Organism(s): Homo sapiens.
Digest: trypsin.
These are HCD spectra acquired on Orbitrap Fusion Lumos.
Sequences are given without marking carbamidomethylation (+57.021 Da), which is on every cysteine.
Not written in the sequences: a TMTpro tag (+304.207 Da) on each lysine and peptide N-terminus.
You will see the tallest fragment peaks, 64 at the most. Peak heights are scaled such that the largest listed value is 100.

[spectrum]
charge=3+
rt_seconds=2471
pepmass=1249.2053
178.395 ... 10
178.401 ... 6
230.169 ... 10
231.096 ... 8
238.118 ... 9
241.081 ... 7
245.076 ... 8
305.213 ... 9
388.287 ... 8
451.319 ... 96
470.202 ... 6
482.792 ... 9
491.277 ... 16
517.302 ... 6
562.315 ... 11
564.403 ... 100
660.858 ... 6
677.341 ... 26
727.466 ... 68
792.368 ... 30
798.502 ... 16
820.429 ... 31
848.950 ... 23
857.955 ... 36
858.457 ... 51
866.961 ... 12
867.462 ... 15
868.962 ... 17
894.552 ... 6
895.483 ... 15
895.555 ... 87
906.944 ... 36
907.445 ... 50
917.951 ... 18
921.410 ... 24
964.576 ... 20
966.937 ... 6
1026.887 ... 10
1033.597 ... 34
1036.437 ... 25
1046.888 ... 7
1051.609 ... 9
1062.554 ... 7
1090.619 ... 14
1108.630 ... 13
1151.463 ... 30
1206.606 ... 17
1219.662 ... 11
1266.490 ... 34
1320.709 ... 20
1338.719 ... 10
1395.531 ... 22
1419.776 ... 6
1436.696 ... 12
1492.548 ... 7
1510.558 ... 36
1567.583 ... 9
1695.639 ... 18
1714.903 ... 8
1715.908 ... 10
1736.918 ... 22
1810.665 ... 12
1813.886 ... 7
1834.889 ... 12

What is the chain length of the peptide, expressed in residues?
The peptide has 29 residues.

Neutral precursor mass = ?
First m/z − 1.00728, then × 3: 3744.594 Da.

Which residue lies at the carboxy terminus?
That is lysine (K).

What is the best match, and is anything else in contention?
#1 GEADDEDDDEDGQDNQGTVTEGSS[+79.9663]PAYLK	confident, 99%

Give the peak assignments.
TE internal (231.10), DE internal (245.08), cleaved tag (305.21), y1 (451.32), y6-H3PO4++ (482.79), b2 (491.28), b3 (562.32), y2 (564.40), b4 (677.34), y3 (727.47), b5 (792.37), y4 (798.50), y5 (895.56), b6 (921.41), y6-H3PO4 (964.58), b7 (1036.44), y7-H3PO4 (1051.61), y6 (1062.55), y8-H3PO4 (1108.63), b8 (1151.46), y8 (1206.61), b9 (1266.49), y10-H3PO4 (1338.72), b10 (1395.53), y10 (1436.70), b11-H2O (1492.55), b11 (1510.56), b12 (1567.58), b13 (1695.64), b14 (1810.67)